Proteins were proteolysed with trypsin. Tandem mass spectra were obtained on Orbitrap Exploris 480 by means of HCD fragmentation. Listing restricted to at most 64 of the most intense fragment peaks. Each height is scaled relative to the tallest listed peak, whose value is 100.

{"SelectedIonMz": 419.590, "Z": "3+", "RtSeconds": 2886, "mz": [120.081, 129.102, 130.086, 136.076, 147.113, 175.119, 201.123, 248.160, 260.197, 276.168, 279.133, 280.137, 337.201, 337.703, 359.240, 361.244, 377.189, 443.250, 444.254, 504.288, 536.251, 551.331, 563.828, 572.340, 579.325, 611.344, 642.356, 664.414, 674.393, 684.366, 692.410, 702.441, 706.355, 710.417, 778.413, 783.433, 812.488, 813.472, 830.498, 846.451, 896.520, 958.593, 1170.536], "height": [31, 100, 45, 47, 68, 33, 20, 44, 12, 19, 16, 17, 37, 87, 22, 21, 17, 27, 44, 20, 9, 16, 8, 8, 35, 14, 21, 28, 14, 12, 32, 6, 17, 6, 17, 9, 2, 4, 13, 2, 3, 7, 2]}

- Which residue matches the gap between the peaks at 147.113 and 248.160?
  The separation is 101.047, consistent with threonine (T) at residue mass 101.048.

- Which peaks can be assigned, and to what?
  y(1) +K	147.11
y(2) +T	248.16
y(3) +I	361.24
y(6) +EVI	702.44
y(7) +Q	830.50
y(8) +K	958.59
y(10)(2+) +GQ	572.34
b(6)	684.37
b(7) +V	783.43
b(8) +I	896.52
y(1)-H2O	129.10
y(1)-NH3	130.09
y(7)-H2O	812.49
y(7)-NH3	813.47
y(10)-NH3(2+)	563.83

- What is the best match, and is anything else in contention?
  LGQKQEVIITK
Confidence: secure

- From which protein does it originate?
  Helicase-like transcription factor (HLTF, Q14527), residues 949 to 959.